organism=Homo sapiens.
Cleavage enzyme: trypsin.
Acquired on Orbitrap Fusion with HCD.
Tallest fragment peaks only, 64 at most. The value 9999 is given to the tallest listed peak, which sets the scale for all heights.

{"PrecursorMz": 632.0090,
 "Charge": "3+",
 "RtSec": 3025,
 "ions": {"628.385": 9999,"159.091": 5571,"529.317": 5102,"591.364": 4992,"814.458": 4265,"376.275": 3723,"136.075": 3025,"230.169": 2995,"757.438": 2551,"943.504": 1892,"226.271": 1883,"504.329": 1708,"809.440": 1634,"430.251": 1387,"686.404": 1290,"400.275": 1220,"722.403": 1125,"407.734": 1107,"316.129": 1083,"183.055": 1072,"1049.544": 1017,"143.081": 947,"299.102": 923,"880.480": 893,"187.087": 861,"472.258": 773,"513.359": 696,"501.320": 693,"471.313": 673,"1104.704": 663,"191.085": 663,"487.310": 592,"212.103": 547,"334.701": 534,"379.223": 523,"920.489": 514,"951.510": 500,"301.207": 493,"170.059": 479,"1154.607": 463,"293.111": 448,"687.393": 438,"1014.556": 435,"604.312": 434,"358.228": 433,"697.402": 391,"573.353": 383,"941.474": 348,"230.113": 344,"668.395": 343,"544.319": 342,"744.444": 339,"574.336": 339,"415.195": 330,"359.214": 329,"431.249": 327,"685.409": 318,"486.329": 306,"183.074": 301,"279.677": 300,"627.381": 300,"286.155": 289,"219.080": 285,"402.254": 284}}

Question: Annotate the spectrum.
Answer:
143.081	internal AA
159.091	imm. W
191.085	internal SM-CO
212.103	internal AAS-H2O
219.080	internal SM
230.113	internal AAS
230.169	whole tag
286.155	internal VW
316.129	internal WE
359.214	b(1)
376.275	y(1)
402.254	a(2)
415.195	internal VWE
430.251	b(2)
487.310	y(2)-NH3
501.320	a(3)
504.329	y(2)
529.317	b(3)
573.353	y(3)-H2O
574.336	y(3)-NH3
591.364	y(3)
628.385	b(4)
722.403	y(4)
809.440	y(5)
814.458	b(5)
880.480	y(6)
943.504	b(6)
951.510	y(7)
1014.556	b(7)
1154.607	b(9)-H2O

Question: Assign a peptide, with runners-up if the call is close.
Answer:
1. (tmt)-EAVVWEAASMSQK(tmt) - very strong

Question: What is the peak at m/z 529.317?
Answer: Peak m/z 529.317 -> b(3): the first 3 residues (EAV), charge 1+.

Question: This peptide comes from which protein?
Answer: Nucleolar protein 6 (NOL6, Q9H6R4), residues 599 to 611.